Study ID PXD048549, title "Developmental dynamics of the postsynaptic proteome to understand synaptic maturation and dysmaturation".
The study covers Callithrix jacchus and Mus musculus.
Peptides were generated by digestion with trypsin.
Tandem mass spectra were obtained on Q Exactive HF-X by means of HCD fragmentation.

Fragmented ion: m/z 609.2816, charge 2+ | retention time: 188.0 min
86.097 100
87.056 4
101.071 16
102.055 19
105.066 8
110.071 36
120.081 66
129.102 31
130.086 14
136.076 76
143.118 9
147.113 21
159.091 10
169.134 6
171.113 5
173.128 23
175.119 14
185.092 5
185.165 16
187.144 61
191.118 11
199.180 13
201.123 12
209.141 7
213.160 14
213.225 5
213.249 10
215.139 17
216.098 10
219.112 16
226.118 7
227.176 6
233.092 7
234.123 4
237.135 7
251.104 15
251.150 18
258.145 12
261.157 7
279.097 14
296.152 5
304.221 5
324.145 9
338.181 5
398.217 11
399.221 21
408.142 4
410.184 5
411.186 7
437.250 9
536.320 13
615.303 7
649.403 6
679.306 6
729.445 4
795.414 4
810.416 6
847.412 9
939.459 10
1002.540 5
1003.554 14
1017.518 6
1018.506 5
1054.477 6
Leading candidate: YDEC[Carboxymethyl]LVVYR - near certain, 99%
PTMs: carboxymethylation on C4 | Error: +4.3 ppm | Backbone bonds with an ion: 8 of 8
Identified fragments:
175.119 → y1+
338.181 → y2+
437.250 → y3+
536.320 → y4+
649.403 → y5+
810.416 → y6+
939.459 → y7+
1054.477 → y8+
279.097 → b2+
408.142 → b3+
251.104 → a2+
86.097 → imm. L/I
102.055 → imm. E
136.076 → imm. Y